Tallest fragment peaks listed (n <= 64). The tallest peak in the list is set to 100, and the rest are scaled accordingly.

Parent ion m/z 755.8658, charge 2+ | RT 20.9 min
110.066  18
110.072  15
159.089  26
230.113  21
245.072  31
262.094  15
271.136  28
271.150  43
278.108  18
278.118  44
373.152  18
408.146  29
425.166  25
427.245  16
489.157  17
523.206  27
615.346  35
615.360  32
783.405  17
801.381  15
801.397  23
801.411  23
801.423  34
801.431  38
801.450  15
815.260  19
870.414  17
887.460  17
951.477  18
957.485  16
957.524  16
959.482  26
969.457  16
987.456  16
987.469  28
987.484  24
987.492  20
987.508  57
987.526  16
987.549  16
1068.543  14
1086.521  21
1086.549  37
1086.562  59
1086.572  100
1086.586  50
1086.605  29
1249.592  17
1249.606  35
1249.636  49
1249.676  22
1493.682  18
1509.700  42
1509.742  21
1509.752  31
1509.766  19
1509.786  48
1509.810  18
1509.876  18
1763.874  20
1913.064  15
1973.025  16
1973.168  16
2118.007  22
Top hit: KTQSAVADWVYNE (prob. 90%)
Chemical formula: C67H99N17O23; Calculated monoisotopic mass: 1509.7100 Da; Bond coverage: 5 of 12; Species: Homo sapiens
Peaks accounted for: 159.089 Imm-W, 245.072 y2-NH3+, 373.152 int ADW, 408.146 y3-NH3+, 425.166 y3+, 615.346 b6+, 783.405 b8-H2O+, 801.411 b8+, 987.492 b9+, 1068.543 b10-H2O+, 1086.562 b10+, 1249.636 b11+

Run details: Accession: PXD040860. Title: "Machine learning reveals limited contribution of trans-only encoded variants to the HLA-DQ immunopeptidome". Sampled organism(s): Homo sapiens. Recorded for this sample: run type: fraction series; strain: IHW09063; material: HLA-homozygous B lymphoblastoid cells; medium: RPMI with 15% fetal bovine serum and sodium pyruvate; extract: HLA-DQ-bound peptides (SPVL3 antibody affinity eluate); fraction: RP-HPLC fraction 21. Protease treatment was omitted before the peptides were measured. The instrument used was TripleTOF 5600.